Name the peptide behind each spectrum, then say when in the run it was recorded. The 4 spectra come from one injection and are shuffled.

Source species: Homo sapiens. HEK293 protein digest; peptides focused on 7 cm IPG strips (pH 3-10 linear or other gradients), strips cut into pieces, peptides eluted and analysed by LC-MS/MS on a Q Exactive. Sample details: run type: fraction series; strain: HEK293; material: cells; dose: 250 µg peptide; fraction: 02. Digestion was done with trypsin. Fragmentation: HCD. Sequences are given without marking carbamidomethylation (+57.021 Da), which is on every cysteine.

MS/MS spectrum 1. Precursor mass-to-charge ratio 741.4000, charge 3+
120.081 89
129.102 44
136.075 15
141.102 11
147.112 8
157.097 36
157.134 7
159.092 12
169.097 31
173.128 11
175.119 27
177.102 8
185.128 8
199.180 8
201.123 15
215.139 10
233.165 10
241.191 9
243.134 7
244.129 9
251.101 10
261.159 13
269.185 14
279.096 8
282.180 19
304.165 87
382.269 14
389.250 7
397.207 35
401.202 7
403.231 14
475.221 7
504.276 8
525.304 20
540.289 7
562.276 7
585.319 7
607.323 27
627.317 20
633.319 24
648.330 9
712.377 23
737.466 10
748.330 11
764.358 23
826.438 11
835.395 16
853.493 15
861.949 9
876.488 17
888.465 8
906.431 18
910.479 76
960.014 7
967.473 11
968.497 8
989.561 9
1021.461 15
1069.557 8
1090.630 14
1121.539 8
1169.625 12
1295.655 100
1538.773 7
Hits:
#1 [Carbamyl]-LFVPALDKPETDLLSHLDR (90%)
Ions assigned: 120.081 -> immonium F; 129.102 -> a1; 141.102 -> int(PA-CO); 157.097 -> b1; 169.097 -> int(PA); 173.128 -> int(LS-CO); 175.119 -> y1; 201.123 -> int(LS); 244.129 -> int(DK); 282.180 -> int(PAL); 304.165 -> b2; 397.207 -> int(PALD); 403.231 -> b3; 504.276 -> b9-NH3²⁺; 525.304 -> int(PALDK); 540.289 -> y4; 607.323 -> y16³⁺; 627.317 -> y5; 648.330 -> y11²⁺; 712.377 -> y12²⁺; 826.438 -> y14²⁺; 853.493 -> y7; 861.949 -> y15²⁺; 910.479 -> b16²⁺; 960.014 -> y17²⁺; 1069.557 -> y9; 1295.655 -> y11; 1538.773 -> y13
Further peaks fit a co-eluting peptide: LASEILM[Oxidation]QNWDAAMEDLTR [z=3] - 185.128 -> b2; 389.250 -> y3; 401.202 -> b4; 633.319 -> y5; 764.358 -> y6; 835.395 -> y7; 906.431 -> y8; 1021.461 -> y9
Retention time: 193.8 min

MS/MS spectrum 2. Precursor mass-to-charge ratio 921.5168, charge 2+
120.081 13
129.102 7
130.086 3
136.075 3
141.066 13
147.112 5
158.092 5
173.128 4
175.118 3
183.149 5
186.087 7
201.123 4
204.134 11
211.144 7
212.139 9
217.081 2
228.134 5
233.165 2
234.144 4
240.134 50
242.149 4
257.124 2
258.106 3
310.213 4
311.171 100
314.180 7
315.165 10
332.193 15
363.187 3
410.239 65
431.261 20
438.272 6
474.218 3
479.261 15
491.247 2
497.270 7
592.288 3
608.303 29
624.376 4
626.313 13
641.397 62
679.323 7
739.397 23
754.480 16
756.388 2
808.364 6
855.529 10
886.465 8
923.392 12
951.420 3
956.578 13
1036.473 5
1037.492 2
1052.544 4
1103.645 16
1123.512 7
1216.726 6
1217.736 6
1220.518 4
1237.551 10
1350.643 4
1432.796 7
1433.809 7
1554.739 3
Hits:
#1 [Carbamyl]-PVAVSELFTTLPIVQGK (99%)
Ions assigned: 120.081 -> immonium F; 129.102 -> y1-H2O; 130.086 -> y1-NH3; 141.066 -> b1; 147.112 -> y1; 158.092 -> int(QG-CO); 183.149 -> int(LP-CO); 186.087 -> int(QG); 204.134 -> y2; 211.144 -> int(LP); 212.139 -> a2; 217.081 -> int(SE); 228.134 -> int(VQ); 240.134 -> b2; 310.213 -> int(PIV); 311.171 -> b3; 314.180 -> y3-H2O; 315.165 -> y3-NH3; 332.193 -> y3; 410.239 -> b4; 431.261 -> y4; 438.272 -> int(PIVQ); 479.261 -> b5-H2O; 491.247 -> int(ELFT); 497.270 -> b5; 608.303 -> b6-H2O; 624.376 -> y6-NH3; 626.313 -> b6; 641.397 -> y6; 739.397 -> b7; 754.480 -> y7; 855.529 -> y8; 886.465 -> b8; 956.578 -> y9; 1103.645 -> y10; 1216.726 -> y11; 1217.736 -> y11 iso1; 1432.796 -> y13; 1433.809 -> y13 iso1
Retention time: 208.0 min

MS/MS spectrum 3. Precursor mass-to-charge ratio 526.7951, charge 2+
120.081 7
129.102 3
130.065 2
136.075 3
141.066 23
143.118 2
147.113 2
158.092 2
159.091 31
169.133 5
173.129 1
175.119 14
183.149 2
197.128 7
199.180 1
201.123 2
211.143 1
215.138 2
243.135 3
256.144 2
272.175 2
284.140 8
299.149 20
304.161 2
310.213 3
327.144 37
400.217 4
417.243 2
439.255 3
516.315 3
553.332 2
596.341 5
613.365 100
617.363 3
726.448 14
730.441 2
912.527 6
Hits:
#1 [Carbamyl]-PWIPVLER (99%)
Ions assigned: 141.066 -> b1; 158.092 -> y1-NH3; 159.091 -> immonium W; 169.133 -> int(PV-CO); 175.119 -> y1; 183.149 -> int(IP-CO); 197.128 -> int(PV); 211.143 -> int(IP); 215.138 -> int(LE-CO); 243.135 -> int(LE); 299.149 -> a2; 304.161 -> y2; 310.213 -> int(IPV); 327.144 -> b2; 400.217 -> y3-NH3; 417.243 -> y3; 439.255 -> int(PVLE); 516.315 -> y4; 596.341 -> y5-NH3; 613.365 -> y5; 726.448 -> y6; 912.527 -> y7
Retention time: 183.6 min

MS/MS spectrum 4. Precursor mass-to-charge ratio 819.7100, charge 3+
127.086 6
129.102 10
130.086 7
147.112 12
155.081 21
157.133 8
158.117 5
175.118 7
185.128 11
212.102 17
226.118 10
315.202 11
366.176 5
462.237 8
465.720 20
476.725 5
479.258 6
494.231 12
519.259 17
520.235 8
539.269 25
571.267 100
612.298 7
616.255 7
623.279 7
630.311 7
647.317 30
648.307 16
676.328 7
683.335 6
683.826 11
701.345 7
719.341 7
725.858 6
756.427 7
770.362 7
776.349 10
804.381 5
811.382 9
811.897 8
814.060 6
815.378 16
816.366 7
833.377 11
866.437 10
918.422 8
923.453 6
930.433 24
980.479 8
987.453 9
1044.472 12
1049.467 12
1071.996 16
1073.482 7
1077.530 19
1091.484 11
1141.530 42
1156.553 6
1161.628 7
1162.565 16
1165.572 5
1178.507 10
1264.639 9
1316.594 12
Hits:
#1 ALASGTEASSTDPGAPGGPGGAEGPM[Oxidation]AK (99%)
Ions assigned: 127.086 -> int(PG-CO); 129.102 -> y1-H2O; 130.086 -> y1-NH3; 147.112 -> y1; 155.081 -> int(PG); 157.133 -> a2; 185.128 -> b2; 212.102 -> int(PGG); 226.118 -> int(PGA); 366.176 -> int(PGGPG); 462.237 -> y4; 465.720 -> y10²⁺; 494.231 -> y11²⁺; 519.259 -> y5; 539.269 -> y13-CH4SO²⁺; 571.267 -> y13²⁺; 612.298 -> b7-H2O; 630.311 -> b7; 648.307 -> y6; 683.335 -> b8-H2O; 683.826 -> y16²⁺; 701.345 -> b8; 719.341 -> y7; 770.362 -> b9-H2O; 815.378 -> y9-H2O; 833.377 -> y9; 866.437 -> y10-CH4SO; 923.453 -> y11-CH4SO; 930.433 -> y10; 980.479 -> y12-CH4SO; 987.453 -> y11; 1044.472 -> y12; 1073.482 -> b12-H2O; 1077.530 -> y13-CH4SO; 1091.484 -> b12; 1141.530 -> y13; 1316.594 -> b15
Retention time: 61.5 min